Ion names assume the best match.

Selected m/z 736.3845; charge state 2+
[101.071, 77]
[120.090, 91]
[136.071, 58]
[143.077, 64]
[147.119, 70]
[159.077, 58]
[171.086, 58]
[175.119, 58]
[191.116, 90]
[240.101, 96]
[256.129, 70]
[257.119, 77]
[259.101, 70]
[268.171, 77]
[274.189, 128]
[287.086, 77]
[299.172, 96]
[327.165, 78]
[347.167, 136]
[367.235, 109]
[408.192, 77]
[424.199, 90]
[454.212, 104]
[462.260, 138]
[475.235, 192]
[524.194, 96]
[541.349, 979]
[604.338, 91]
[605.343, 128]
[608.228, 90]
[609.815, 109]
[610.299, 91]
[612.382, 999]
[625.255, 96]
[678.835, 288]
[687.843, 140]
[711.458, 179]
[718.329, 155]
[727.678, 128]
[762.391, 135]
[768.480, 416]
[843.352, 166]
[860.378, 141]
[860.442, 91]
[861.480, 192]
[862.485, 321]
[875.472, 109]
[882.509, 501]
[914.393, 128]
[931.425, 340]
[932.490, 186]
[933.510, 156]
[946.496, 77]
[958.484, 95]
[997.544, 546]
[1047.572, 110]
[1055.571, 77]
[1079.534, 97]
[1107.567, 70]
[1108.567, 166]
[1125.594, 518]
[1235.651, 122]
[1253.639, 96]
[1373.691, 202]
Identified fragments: 175.119 -> y1, 274.189 -> y2, 541.349 -> y5, 612.382 -> y6, 711.458 -> y7, 768.480 -> y8, 882.509 -> y9, 997.544 -> y10, 1125.594 -> y11, 1253.639 -> y12, 347.167 -> b3, 475.235 -> b4, 860.378 -> b8, 931.425 -> b9, 1108.567 -> y11-NH3, 1235.651 -> y12-H2O, 843.352 -> b8-NH3, 914.393 -> b9-NH3, 191.116 -> a2, 367.235 -> int PGLV, 101.071 -> imm(Q)
Assignment: AFQQDNGVAPGLVR, 99%
Molecular formula: C64H102N20O20; Calculated mass: 1470.7579 Da; Mass error: -2.4 ppm; Bonds covered: 10 of 13; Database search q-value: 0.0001

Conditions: The protease here was trypsin. MS instrument: TripleTOF 5600.